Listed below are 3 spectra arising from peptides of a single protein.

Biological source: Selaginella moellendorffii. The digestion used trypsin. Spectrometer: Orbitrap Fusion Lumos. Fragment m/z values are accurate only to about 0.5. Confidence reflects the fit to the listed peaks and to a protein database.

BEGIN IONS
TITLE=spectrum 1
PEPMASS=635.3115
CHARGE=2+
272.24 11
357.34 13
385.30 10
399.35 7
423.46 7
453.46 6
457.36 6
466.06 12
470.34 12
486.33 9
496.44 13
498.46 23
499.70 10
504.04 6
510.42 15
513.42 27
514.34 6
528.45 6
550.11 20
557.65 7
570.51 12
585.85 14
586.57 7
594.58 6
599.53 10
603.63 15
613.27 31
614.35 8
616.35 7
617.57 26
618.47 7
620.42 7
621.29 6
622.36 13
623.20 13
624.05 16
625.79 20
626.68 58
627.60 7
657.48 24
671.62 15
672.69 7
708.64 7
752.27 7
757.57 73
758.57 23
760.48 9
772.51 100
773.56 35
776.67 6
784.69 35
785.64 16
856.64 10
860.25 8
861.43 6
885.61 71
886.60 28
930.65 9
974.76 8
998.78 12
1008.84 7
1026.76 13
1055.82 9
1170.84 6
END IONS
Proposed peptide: VGDLLDM(+15.99)STFR, probability 99%
Peak labels: y3 +TFR at 423.46 | y4 +S at 510.42 | y5 +M(+15.99) at 657.48 | y6 +D at 772.51 | y7 +L at 885.61 | y8 +L at 998.78 | y9++ +D at 557.65 | y10 +G at 1170.84 | y10++ at 585.85 | b3 +VGD at 272.24 | b4 +L at 385.30 | b5 +L at 498.46 | b6 +D at 613.27 | b7 +M(+15.99) at 760.48 | b9-H2O at 930.65 | a4 at 357.34 | parent-H2O++ at 626.68 | b6 iso1 at 614.35 | y6 iso1 at 773.56 | y7 iso1 at 886.60

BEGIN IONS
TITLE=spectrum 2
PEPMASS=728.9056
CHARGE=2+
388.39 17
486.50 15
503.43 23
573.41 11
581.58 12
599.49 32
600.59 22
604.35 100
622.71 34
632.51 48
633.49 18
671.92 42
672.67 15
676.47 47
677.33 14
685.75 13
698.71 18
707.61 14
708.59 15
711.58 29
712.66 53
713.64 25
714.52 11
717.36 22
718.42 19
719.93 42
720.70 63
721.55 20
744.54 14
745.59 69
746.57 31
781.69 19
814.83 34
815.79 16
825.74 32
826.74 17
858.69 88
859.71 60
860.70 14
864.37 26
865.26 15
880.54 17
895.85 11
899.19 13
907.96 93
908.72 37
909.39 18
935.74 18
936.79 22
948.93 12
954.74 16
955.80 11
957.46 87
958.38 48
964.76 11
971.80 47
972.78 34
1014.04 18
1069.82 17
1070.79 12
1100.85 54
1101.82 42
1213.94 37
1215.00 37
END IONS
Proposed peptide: DKLEILLEDAAAR, probability 99%
Peak labels: y4 at 388.39 | y5 +D at 503.43 | y6 +E at 632.51 | y7 +L at 745.59 | y8 +L at 858.69 | y9 +I at 971.80 | y10 +E at 1100.85 | y11 +L at 1213.94 | b4 at 486.50 | b5 +I at 599.49 | b6 +L at 712.66 | b7 +L at 825.74 | b8 +E at 954.74 | b9 +D at 1069.82 | b5-H2O at 581.58 | b8-H2O at 936.79 | parent-H2O++ at 719.93 | y6 iso1 at 633.49 | b6 iso1 at 713.64 | y7 iso1 at 746.57 | b7 iso1 at 826.74 | y8 iso1 at 859.71 | b8 iso1 at 955.80 | y9 iso1 at 972.78 | b9 iso1 at 1070.79 | y10 iso1 at 1101.82

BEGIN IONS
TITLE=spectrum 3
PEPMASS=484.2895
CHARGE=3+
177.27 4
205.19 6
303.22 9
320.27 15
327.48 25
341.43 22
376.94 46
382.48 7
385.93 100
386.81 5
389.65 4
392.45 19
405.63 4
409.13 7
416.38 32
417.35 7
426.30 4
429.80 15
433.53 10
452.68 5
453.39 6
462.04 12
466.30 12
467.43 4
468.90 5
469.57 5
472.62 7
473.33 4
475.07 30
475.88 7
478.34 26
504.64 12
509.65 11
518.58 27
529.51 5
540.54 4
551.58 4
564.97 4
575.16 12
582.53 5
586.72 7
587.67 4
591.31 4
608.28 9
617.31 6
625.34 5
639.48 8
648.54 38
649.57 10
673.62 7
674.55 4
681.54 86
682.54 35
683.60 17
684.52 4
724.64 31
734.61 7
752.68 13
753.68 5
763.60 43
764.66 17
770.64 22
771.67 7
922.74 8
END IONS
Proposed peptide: FALHLVPSGILQR, probability 99%
Peak labels: y2 +QR at 303.22 | y3 +L at 416.38 | y4 +I at 529.51 | y6 +SG at 673.62 | y7 +P at 770.64 | y7++ at 385.93 | b5 at 582.53 | b6 +V at 681.54 | b6++ at 341.43 | b8++ +PS at 433.53 | b9 +G at 922.74 | b9++ at 462.04 | b10++ +I at 518.58 | b11++ +L at 575.16 | y7-H2O++ at 376.94 | b10-H2O++ at 509.65 | parent-H2O+++ at 478.34 | y3 iso1 at 417.35 | b6 iso1 at 682.54 | y7 iso1 at 771.67

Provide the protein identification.
Adenylosuccinate synthetase, chloroplastic (PURA, D8RGZ6).

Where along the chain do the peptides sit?
FALHLVPSGILQR (113-125), VGDLLDMSTFR (211-221), DKLEILLEDAAAR (222-234).

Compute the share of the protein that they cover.
A total of 37 of 488 residues (8%).